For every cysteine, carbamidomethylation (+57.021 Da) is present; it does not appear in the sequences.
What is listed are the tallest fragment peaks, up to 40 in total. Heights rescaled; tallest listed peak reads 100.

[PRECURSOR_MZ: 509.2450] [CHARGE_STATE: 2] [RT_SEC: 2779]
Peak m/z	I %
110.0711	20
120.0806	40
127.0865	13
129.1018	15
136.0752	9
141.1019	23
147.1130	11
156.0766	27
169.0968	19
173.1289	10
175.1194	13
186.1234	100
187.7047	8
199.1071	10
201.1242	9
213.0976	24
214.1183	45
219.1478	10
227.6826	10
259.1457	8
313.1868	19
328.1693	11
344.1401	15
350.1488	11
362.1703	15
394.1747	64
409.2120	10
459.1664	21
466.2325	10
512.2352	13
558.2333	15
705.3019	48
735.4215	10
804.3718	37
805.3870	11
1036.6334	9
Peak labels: a2 186.1234; y6 705.3019; b2 214.1183; immonium F 120.0806; y7 804.3718; y1 156.0766; y2 213.0976; y4 459.1664; immonium H 110.0711; b3 313.1868; y3 344.1401; internal FVD 362.1703; y5 558.2333; b7 805.3870
Peptide matches:
* NVVFVDMGH (confidence 0.99)
Chemical formula: C45H68N12O13S
Calculated mass: 1016.4750 Da
Error: +0.5 ppm
Explained intensity: 59%
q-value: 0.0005
Protein's organism: Homo sapiens
Neutral mass: 1016.475 Da
Stretches of unproven order: N1-V2

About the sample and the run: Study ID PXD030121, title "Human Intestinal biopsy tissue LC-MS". The sample analysed here came from Homo sapiens. The sample: material: colon biopsy tissue; clinical group: severe ulcerative colitis; treatment: none (no infliximab history). Digestion of the proteins employed trypsin. The fragmentation method was HCD, and the measurements were made on Orbitrap Exploris 480.